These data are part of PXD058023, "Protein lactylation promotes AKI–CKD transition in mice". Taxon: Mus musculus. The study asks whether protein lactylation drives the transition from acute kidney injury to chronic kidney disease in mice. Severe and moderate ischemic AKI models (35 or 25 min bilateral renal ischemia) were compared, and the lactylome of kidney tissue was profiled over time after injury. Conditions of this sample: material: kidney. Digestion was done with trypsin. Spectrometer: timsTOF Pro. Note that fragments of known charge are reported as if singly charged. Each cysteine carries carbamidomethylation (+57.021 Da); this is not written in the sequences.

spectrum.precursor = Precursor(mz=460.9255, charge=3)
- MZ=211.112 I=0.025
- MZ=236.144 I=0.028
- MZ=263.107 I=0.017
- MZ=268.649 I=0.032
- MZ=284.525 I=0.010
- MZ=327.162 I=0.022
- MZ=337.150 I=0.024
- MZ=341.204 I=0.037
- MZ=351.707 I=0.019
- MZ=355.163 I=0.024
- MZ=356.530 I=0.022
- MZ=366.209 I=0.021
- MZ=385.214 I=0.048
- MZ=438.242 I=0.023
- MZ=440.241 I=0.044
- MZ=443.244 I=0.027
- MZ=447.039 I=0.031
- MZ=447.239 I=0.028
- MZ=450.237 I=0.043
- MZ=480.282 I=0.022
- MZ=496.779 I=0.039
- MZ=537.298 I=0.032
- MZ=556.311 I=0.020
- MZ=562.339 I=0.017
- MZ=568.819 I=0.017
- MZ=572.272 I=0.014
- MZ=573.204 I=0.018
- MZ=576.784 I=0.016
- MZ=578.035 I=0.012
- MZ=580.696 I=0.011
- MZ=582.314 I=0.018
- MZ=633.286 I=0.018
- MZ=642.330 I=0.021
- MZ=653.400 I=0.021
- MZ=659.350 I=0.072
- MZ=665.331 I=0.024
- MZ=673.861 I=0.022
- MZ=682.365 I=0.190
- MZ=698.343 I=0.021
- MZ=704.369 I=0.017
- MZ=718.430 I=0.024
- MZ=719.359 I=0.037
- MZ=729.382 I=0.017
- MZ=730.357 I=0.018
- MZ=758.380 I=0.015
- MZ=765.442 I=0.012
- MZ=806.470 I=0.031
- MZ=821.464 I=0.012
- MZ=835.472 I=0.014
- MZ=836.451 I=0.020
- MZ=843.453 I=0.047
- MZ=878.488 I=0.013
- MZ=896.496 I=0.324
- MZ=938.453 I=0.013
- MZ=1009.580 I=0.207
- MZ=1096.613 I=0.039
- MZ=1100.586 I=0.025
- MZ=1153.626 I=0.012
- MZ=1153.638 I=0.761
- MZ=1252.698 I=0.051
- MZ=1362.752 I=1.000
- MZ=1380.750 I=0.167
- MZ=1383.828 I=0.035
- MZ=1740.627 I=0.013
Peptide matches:
1. QVGSLK(+86.04)EQHLR, probable
Modified residues: hydroxyisobutyrylation on K6
Molecular formula: C59H101N19O19
Matched intensity: 45%
Bonds covered: 6 of 10
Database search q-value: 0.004
Source protein: Sarcolemmal membrane-associated protein (Slmap, Q3URD3)
Protein's organism: Mus musculus
Observed mass: 1379.755 Da
Residues the ladder does not order: E7-R11
Annotation:
mz,ion
268.649,y4-NH3²⁺
341.204,b6-H2O²⁺
355.163,b4-NH3
366.209,y8³⁺
385.214,y9³⁺
440.241,y6-NH3²⁺
496.779,y7-NH3²⁺
682.365,y5
878.488,y6-H2O
896.496,y6
1009.580,y7
1096.613,y8
1153.638,y9
1252.698,y10